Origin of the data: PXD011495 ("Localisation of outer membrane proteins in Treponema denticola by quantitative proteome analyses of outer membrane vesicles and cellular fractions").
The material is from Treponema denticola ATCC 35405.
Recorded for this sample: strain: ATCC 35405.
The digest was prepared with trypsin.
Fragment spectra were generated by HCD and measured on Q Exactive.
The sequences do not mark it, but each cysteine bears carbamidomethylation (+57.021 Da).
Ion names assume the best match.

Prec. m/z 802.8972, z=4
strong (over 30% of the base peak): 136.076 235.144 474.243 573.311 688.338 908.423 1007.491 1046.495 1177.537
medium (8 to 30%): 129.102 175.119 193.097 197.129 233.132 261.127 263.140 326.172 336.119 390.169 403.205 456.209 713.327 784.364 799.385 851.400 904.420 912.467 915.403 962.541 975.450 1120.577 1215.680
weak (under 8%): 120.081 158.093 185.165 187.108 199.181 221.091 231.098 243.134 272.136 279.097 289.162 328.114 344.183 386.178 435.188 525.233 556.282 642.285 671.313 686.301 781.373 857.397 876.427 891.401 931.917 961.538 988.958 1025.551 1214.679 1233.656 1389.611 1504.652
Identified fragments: 175.119 (y(1) +R), 289.162 (y(2) +N), 403.205 (y(3) +N), 474.243 (y(4) +A), 573.311 (y(5) +V), 688.338 (y(6) +D), 851.400 (y(7) +Y), 908.423 (y(8) +G), 1007.491 (y(9) +V), 1120.577 (y(10) +I), 1233.656 (y(11) +I), 263.140 (b(2) +YV), 525.233 (b(4) +FD), 904.420 (b(7) +IEH), 975.450 (b(8) +A), 1046.495 (b(9) +A), 1177.537 (b(10) +M), 1389.611 (b(12) +PD), 1504.652 (b(13) +D), 931.917 (b(16)^2+ +KTE), 158.093 (y(1)-NH3), 272.136 (y(2)-NH3), 386.178 (y(3)-NH3), 556.282 (y(5)-NH3), 671.313 (y(6)-NH3), 891.401 (y(8)-NH3), 686.301 (b(12)-H2O^2+), 235.144 (a(2)), 876.427 (a(7)), 193.097 (internal GY-CO), 221.091 (internal GY), 231.098 (internal TE), 243.134 (internal IE), 279.097 (internal YD), 326.172 (internal TEL-H2O), 328.114 (internal PDD), 336.119 (internal GYD), 344.183 (internal TEL), 435.188 (internal VGYD), 456.209 (internal PDDK), 120.081 (imm(F)), 136.076 (imm(Y))
Proposed sequence: YVFDIEHAAMPDDKTELIIVGYDVANNR, probability 99%
Calculated mass: 3207.5547 Da | Mass error: +1.6 ppm | Explained intensity: 78% | Backbone bonds with an ion: 20 of 27 | Protein match: Protease complex-associated polypeptide (prcA, F7ITJ4) | Residues: 228-255 | Organism: Treponema denticola | Residues the ladder does not order: Y1-V2, F3-D4, I5-H7, P11-D12, K14-E16